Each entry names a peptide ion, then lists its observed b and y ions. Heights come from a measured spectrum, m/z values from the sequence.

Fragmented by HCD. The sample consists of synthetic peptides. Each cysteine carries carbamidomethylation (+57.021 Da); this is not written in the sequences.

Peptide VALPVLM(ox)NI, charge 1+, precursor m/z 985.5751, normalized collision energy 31
171.113(7)(b2)  246.145(8)(y2)  284.197(12)(b3)  381.250(20)(b4)  393.180(29)(y3)
480.318(33)(b5)  506.264(27)(y4)  593.402(12)(b6)  605.333(2)(y5)  702.385(100)(y6)
740.438(7)(b7)  815.470(16)(y7)  854.480(3)(b8)

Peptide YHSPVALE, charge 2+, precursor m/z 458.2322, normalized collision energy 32
148.060(100)(y1)  261.145(29)(y2)  301.130(66)(b2)  388.162(66)(b3)  485.214(6)(b4)
584.283(20)(b5)  655.320(56)(b6)  768.404(11)(b7)

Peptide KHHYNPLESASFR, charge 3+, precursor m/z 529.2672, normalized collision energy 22
175.119(1)(y1)  266.161(5)(b2)  284.148(2)(y5++)  322.187(2)(y2)  340.667(9)(b5++)
348.669(1)(y6++)  389.193(18)(b6++)  403.220(6)(b3)  409.219(15)(y3)  445.735(100)(b7++)
453.738(36)(y8++)  480.257(13)(y4)  510.257(63)(b8++)  510.759(37)(y9++)  553.773(12)(b9++)
566.283(4)(b4)  567.289(57)(y5)  589.291(8)(b10++)  592.291(3)(y10++)  632.807(2)(b11++)
660.820(13)(y11++)  680.326(15)(b5)  696.331(90)(y6)  729.350(11)(y12++)  809.415(5)(y7)
890.463(2)(b7)  906.468(7)(y8)  1019.506(1)(b8)  1020.511(1)(y9)

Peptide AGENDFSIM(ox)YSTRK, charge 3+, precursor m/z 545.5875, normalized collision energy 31
129.066(60)(b2)  147.113(6)(y1)  258.108(17)(b3)  303.214(4)(y2)  327.682(3)(y5++)
372.151(5)(b4)  401.200(40)(y6++)  404.262(16)(y3)  457.742(28)(y7++)  487.178(10)(b5)
491.294(60)(y4)  501.258(86)(y8++)  574.792(92)(y9++)  632.306(52)(y10++)  654.357(100)(y5)
689.327(97)(y11++)  721.279(4)(b7)  744.825(20)(b13++)  753.848(38)(y12++)  782.359(80)(y13++)
801.392(87)(y6)  914.476(28)(y7)  1001.508(58)(y8)  1148.577(20)(y9)  1263.604(4)(y10)

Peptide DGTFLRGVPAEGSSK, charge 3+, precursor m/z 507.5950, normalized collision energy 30
147.113(7)(y1)  173.056(6)(b2)  234.145(4)(y2)  274.103(9)(b3)  321.177(2)(y3)
338.169(92)(y7++)  378.198(12)(y4)  423.727(2)(b8++)  494.265(5)(y10++)  507.241(18)(y5)
550.807(20)(y11++)  578.278(21)(y6)  624.341(45)(y12++)  674.865(22)(y13++)  675.331(100)(y7)
690.357(2)(b6)  703.375(6)(y14++)  747.378(15)(b7)  831.421(2)(y9)  846.447(25)(b8)

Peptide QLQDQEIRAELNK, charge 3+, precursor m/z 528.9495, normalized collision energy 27
147.113(29)(y1)  422.256(29)(y7++)  486.777(29)(y8++)  550.807(43)(y9++)  608.320(100)(y10++)
672.349(71)(y11++)  728.891(14)(y12++)

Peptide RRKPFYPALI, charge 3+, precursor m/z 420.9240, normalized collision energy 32
132.102(30)(y1)  245.186(7)(y2)  313.210(1)(b2)  343.216(2)(b5++)  424.748(15)(b6++)
441.304(1)(b3)  473.275(29)(b7++)  508.793(100)(b8++)  565.335(32)(b9++)  848.489(2)(b6)
1016.579(3)(b8)

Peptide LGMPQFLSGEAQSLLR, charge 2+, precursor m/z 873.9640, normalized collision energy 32
171.113(5)(b2)  175.119(12)(y1)  288.203(5)(y2)  302.153(4)(b3)  399.206(2)(b4)
401.287(3)(y3)  488.319(8)(y4)  527.265(3)(b5)  616.378(6)(y5)  674.333(7)(b6)
674.865(2)(y12++)  687.415(18)(y6)  723.391(80)(y13++)  787.417(2)(b7)  788.911(7)(y14++)
816.457(8)(y7)  873.479(53)(y8)  960.511(100)(y9)  1073.595(61)(y10)  1220.663(62)(y11)
1348.722(14)(y12)  1445.775(24)(y13)

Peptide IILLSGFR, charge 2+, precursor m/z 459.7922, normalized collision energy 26
227.175(38)(b2)  340.259(9)(b3)  346.708(1)(y6++)  379.209(4)(y3)  466.241(23)(y4)
579.325(29)(y5)  692.409(100)(y6)  805.493(9)(y7)

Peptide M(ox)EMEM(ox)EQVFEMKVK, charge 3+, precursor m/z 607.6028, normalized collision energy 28
147.113(49)(y1)  246.181(9)(y2)  277.085(28)(b2)  374.276(10)(y3)  391.217(33)(y6++)
408.126(15)(b3)  440.752(8)(y7++)  505.317(21)(y4)  537.168(13)(b4)  569.302(6)(y9++)
634.359(41)(y5)  642.820(14)(y10++)  684.204(23)(b5)  707.341(28)(y11++)  772.862(69)(y12++)
781.428(100)(y6)  813.246(22)(b6)  837.383(14)(y13++)  880.496(29)(y7)  941.305(31)(b7)
1008.555(9)(y8)  1040.373(10)(b8)

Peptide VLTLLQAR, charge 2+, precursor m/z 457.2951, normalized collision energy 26
175.119(2)(y1)  213.160(24)(b2)  246.156(2)(y2)  300.695(1)(y5++)  314.207(7)(b3)
351.219(2)(y6++)  374.215(10)(y3)  407.761(1)(y7++)  427.292(1)(b4)  487.299(29)(y4)
600.383(20)(y5)  701.430(100)(y6)  814.515(10)(y7)

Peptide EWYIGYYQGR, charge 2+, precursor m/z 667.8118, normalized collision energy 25
232.140(5)(y2)  316.129(24)(b2)  360.199(6)(y3)  428.719(3)(y7++)  479.193(22)(b3)
510.251(4)(y8++)  523.262(20)(y4)  592.277(3)(b4)  603.291(2)(y9++)  649.298(2)(b5)
686.326(14)(y5)  743.347(100)(y6)  812.361(1)(b6)  856.431(34)(y7)  1019.495(29)(y8)

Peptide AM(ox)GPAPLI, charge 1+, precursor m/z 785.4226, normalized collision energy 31
219.080(7)(b2)  245.186(5)(y2)  276.101(7)(b3)  342.239(100)(y3)  373.154(13)(b4)
413.276(6)(y4)  444.191(32)(b5)  510.329(11)(y5)  541.244(4)(b6)  567.350(20)(y6)
654.328(14)(b7)

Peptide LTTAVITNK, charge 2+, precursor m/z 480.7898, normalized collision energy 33
147.113(13)(y1)  215.139(47)(b2)  261.156(38)(y2)  287.682(2)(y5++)  323.200(3)(y6++)
362.203(81)(y3)  373.724(1)(y7++)  387.224(5)(b4)  475.287(67)(y4)  486.292(10)(b5)
574.356(57)(y5)  645.393(55)(y6)  746.441(100)(y7)  847.488(42)(y8)